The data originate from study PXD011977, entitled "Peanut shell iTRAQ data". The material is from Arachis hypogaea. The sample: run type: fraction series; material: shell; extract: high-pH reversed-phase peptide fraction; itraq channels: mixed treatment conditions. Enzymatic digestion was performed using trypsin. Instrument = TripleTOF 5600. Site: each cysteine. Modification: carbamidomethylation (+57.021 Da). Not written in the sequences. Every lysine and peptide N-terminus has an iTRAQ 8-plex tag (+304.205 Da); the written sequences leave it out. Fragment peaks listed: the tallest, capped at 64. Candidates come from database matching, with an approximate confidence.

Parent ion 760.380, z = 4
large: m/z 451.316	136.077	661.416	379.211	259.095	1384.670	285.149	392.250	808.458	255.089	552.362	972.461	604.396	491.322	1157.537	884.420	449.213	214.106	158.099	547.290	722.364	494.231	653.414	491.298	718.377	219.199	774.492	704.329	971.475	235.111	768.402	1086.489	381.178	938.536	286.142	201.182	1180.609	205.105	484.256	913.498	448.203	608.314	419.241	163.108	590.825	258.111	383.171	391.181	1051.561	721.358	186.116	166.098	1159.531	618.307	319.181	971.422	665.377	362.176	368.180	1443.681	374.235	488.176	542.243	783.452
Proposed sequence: SVLGFENEFDLVGGLADSYNLDFGR
Reliability: 0.99
PTMs: only the fixed ones
Molecular formula: C130[13C]7H204N33[15N]O44
Monoisotopic mass: 3037.4976 Da
Bonds covered: 14 of 24
Observed mass: 3037.491 Da
Fragment annotation:
136.077	imm. Y
362.176	y3-NH3
379.211	y3
392.250	b1
491.322	b2
494.231	y4
604.396	b3
661.416	b4
704.329	y6-NH3
721.358	y6
884.420	y7
971.475	y8
1051.561	b7
1086.489	y9
1157.537	y10
1180.609	b8
1384.670	y13